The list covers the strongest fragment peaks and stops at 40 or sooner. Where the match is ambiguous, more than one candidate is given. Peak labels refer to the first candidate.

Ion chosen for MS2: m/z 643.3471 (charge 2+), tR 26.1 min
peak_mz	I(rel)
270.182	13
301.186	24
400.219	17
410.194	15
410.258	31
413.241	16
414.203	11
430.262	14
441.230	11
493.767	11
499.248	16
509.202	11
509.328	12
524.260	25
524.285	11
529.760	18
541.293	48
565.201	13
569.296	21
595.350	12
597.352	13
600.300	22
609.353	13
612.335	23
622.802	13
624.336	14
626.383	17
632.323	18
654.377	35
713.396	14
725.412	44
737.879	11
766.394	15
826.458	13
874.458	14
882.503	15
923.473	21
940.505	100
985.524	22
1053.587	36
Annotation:
m/z 270.182: internal GIV
m/z 413.241: b4
m/z 524.260: b5-NH3
m/z 541.293: b5
m/z 626.383: a6
m/z 632.323: y7
m/z 654.377: b6
m/z 725.412: b7
m/z 826.458: b8
m/z 923.473: b10-NH3
m/z 940.505: b10
m/z 1053.587: b11
Hits:
- LLDAQLATGGIVD (secure)
Modifications: none; Precursor error: -10.0 ppm; Matched intensity: 47%; Cleavages seen: 7 of 12

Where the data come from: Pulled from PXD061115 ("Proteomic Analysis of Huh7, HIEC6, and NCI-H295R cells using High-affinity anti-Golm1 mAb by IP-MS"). Source species: Homo sapiens. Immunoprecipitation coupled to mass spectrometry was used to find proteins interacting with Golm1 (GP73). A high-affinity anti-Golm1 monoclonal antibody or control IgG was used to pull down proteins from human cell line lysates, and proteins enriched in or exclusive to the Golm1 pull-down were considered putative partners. Experimental condition: strain: HIEC-6; treatment: control IgG pull-down; extract: immunoprecipitation. Digestion enzyme: trypsin. The experiment used Bruker Daltonics timsTOF series as its mass spectrometer.